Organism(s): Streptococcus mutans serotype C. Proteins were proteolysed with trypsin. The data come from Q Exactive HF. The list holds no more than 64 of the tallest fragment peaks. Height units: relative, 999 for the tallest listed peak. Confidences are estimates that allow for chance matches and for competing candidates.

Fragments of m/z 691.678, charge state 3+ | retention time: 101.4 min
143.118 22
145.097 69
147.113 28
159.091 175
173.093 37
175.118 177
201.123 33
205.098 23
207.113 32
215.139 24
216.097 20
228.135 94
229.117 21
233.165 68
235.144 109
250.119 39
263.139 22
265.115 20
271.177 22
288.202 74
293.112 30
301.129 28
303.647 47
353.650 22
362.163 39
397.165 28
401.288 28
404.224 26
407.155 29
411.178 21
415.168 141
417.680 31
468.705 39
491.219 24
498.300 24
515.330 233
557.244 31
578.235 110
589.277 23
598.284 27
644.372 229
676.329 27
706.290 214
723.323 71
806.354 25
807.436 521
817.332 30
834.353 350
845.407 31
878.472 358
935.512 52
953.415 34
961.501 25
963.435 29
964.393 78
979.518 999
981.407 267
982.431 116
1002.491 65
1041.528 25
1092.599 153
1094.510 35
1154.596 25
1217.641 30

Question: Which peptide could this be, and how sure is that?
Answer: NYHYQQFITAYENLLR
Match probability: 99%

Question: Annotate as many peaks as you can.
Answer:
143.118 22 ?
145.097 69 internal TA-CO
147.113 28 ?
159.091 175 ?
173.093 37 internal TA
175.118 177 y1
201.123 33 ?
205.098 23 ?
207.113 32 ?
215.139 24 internal IT
216.097 20 ?
228.135 94 internal NL
229.117 21 ?
233.165 68 ?
235.144 109 ?
250.119 39 a2
263.139 22 ?
265.115 20 ?
271.177 22 y2-NH3
288.202 74 y2
293.112 30 internal YE
301.129 28 internal YH
303.647 47 ?
353.650 22 b5 2+
362.163 39 ?
397.165 28 b3-H2O
401.288 28 y3
404.224 26 y6 2+
407.155 29 internal YEN
411.178 21 ?
415.168 141 b3
417.680 31 b6 2+
468.705 39 ?
491.219 24 b7 2+
498.300 24 y4-NH3
515.330 233 y4
557.244 31 internal HYQQ
578.235 110 b4
589.277 23 b9-H2O 2+
598.284 27 b9 2+
644.372 229 y5
676.329 27 ?
706.290 214 b5
723.323 71 ?
806.354 25 a6
807.436 521 y6
817.332 30 b6-NH3
834.353 350 b6
845.407 31 ?
878.472 358 y7
935.512 52 ?
953.415 34 ?
961.501 25 y8-H2O
963.435 29 ?
964.393 78 b7-NH3
979.518 999 y8
981.407 267 ?
982.431 116 ?
1002.491 65 ?
1041.528 25 ?
1092.599 153 y9
1094.510 35 b8
1154.596 25 ?
1217.641 30 ?